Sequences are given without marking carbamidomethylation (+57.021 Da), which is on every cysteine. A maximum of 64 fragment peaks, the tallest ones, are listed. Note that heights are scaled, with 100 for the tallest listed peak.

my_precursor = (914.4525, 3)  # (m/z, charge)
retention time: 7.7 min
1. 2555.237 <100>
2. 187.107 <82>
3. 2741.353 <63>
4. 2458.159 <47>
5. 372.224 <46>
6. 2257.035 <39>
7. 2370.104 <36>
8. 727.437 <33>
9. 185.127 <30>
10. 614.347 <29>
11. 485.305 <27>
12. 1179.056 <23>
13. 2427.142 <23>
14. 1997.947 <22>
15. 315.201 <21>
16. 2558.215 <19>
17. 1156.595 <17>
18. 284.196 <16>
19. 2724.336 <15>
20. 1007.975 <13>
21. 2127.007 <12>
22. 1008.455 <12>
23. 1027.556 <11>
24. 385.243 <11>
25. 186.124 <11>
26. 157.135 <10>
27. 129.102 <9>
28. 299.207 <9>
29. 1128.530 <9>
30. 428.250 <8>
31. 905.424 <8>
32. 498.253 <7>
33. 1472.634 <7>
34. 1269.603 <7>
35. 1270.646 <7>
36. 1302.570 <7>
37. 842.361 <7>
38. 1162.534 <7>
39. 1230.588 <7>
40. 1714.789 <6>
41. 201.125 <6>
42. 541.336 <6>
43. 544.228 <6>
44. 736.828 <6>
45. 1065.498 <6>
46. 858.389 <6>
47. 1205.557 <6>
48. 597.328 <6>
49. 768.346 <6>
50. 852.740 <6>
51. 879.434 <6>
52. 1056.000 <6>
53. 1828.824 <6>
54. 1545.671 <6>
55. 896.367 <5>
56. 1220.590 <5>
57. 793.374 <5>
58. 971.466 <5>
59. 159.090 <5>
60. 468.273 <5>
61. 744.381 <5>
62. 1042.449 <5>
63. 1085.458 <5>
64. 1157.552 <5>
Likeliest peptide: ALVTTEEGQGSHDFIENWLEIGKPA - confident
Monoisotopic mass: 2740.3344 Da | Error: +0.5 ppm | Share of listed intensity explained: 74% | Bonds covered: 16 of 24 | Measured neutral mass: 2740.336 Da | Residues whose order the peaks leave open: A1-L2, G8-F14, P24-A25
Interpreted peaks:
  2555.237 b23
  187.107 y2
  2458.159 y22
  372.224 y4
  2257.035 b20
  2370.104 b21
  727.437 y7
  185.127 b2
  614.347 y6
  485.305 y5
  1179.056 y21++
  2427.142 b22
  1997.947 y18
  315.201 y3
  1156.595 y10
  284.196 b3
  2127.007 y19
  1027.556 y9
  385.243 b4
  186.124 int(GK)
  157.135 a2
  299.207 int(IGK)
  1128.530 y20++
  428.250 int(EIGK)
  1269.603 b23-NH3++
  1714.789 b16
  201.125 int(VT)
  736.828 b14++
  1205.557 b22-NH3++
  597.328 b6-H2O
  1056.000 b19-NH3++
  1828.824 b17
  1220.590 y22-H2O++
  793.374 b15++
  159.090 imm W
  468.273 b5-H2O
  744.381 b7

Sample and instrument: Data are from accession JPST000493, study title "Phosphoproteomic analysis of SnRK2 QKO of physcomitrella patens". Protease used: trypsin. These spectra were measured on TripleTOF 5600.